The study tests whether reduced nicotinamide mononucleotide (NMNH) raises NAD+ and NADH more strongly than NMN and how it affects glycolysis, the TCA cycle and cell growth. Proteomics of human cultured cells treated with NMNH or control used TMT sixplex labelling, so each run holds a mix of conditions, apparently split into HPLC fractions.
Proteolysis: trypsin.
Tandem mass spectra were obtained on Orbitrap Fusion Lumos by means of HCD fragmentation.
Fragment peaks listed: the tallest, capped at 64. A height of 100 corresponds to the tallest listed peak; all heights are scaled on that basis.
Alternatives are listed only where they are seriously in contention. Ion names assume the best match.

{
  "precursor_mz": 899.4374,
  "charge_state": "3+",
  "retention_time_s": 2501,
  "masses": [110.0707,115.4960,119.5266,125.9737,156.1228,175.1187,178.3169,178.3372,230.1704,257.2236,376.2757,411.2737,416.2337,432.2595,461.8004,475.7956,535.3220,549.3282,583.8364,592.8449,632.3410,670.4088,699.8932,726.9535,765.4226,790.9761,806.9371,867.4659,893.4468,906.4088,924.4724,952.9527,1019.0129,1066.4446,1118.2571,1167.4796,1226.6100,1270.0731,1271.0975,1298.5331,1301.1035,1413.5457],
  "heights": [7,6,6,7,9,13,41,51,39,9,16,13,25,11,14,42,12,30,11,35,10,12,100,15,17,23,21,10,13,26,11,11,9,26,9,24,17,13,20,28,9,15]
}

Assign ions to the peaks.
175.12: y1, 432.26: y4, 632.34: y6, 906.41: y9, 1066.44: y10, 1167.48: y11, 1298.53: y12, 1413.55: y13, 411.27: b3^2, 475.80: b4^2, 549.33: b5^2, 592.84: b6^2, 699.89: b8^2, 765.42: b9^2, 924.47: b12^2, 583.84: b6-H2O^2, 806.94: b10-H2O^2, 893.45: p-H2O^3, 110.07: imm(H), 230.17: whole tag

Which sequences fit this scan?
[TMT6plex]-PK[TMT6plex]HEFSVDMTC[Carbamidomethyl]GGC[Carbamidomethyl]AEAVSR (almost certain)

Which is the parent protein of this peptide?
Copper transport protein ATOX1 (ATOX1, O00244), residues 2 to 21.

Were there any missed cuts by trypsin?
The peptide has 1, after K2.